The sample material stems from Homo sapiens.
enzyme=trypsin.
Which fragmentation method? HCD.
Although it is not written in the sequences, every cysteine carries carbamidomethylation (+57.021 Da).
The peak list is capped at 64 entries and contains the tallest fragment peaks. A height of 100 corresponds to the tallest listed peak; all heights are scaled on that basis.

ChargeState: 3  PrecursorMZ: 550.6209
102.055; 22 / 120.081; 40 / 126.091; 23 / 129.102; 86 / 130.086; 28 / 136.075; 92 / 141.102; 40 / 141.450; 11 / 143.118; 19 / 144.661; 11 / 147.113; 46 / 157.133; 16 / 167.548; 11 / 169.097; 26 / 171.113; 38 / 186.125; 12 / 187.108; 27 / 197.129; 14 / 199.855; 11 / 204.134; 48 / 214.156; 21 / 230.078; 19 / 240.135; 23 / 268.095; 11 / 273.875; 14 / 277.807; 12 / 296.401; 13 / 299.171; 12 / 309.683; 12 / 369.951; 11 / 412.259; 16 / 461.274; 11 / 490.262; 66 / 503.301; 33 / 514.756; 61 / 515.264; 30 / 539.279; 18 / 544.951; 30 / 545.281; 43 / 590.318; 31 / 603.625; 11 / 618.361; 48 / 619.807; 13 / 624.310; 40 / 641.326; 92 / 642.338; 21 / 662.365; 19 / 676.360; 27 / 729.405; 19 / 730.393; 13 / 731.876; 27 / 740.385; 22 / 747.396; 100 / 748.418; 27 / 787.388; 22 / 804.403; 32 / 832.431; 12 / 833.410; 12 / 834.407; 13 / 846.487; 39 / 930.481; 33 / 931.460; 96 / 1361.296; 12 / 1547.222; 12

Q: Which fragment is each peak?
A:
147.11,y(1)
204.13,y(2)
490.26,y(5)
618.36,y(6)
309.68,y(6)^2
747.40,y(7)
619.81,y(11)^2
740.39,y(13)^2
171.11,b(1)
299.17,b(2)
412.26,b(3)
641.33,b(5)
804.40,b(6)
129.10,y(1)-H2O
130.09,y(1)-NH3
186.13,y(2)-H2O
187.11,y(2)-NH3
731.88,y(13)-NH3^2
624.31,b(5)-NH3
143.12,a(1)
544.95,p-NH3^3
230.08,internal ND
102.06,imm E
136.08,imm Y
545.28,p-NH3^3 M+1

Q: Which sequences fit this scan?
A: (ac)-KQINDYVEKGTQGK
Reliability: 99%

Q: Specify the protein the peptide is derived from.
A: Alpha-1-antitrypsin (SERPINA1, P01009), residues 179 to 192.